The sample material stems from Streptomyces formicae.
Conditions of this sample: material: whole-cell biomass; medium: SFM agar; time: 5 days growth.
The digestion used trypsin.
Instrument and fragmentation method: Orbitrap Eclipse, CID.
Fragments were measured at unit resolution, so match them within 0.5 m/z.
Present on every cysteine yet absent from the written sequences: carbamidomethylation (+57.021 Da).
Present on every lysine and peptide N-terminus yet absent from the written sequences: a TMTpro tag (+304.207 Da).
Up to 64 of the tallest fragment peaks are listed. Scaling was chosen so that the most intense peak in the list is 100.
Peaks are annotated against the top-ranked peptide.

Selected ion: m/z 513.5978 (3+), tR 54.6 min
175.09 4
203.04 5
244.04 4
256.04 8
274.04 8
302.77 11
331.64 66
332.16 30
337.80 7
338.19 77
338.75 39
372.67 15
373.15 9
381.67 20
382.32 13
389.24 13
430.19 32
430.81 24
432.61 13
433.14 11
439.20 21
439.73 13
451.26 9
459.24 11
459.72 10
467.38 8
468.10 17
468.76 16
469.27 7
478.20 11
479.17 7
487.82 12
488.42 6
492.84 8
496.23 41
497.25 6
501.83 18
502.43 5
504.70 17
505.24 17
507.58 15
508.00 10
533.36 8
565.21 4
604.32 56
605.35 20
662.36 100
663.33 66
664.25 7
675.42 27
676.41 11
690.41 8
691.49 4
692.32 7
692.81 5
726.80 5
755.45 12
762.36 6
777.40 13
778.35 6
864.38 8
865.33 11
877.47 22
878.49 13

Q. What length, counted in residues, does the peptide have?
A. Its length is 11 residues.

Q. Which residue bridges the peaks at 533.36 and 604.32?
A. Gap of 70.96 observed, consistent with residue mass 71.04 for alanine (A).

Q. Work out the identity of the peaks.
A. 175.09 [y1], 565.21 [y4], 662.36 [y5], 331.64 [y5 2+], 777.40 [y6], 389.24 [y6 2+], 864.38 [y7], 432.61 [y7 2+], 468.10 [y8 2+], 533.36 [b2], 604.32 [b3], 675.42 [b4], 338.19 [b4 2+], 762.36 [b5], 381.67 [b5 2+], 877.47 [b6], 439.20 [b6 2+], 487.82 [b7 2+], 430.19 [b6-H2O 2+], 508.00 [precursor-H2O 3+], 605.35 [b3 13C], 676.41 [b4 13C], 778.35 [y6 13C], 878.49 [b6 13C]

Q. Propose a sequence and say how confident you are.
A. DLAASDPDFQR, probability 99%

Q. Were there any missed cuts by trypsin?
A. None were missed.

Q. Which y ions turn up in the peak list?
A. y1, y4, y5, y6, y7 and y8.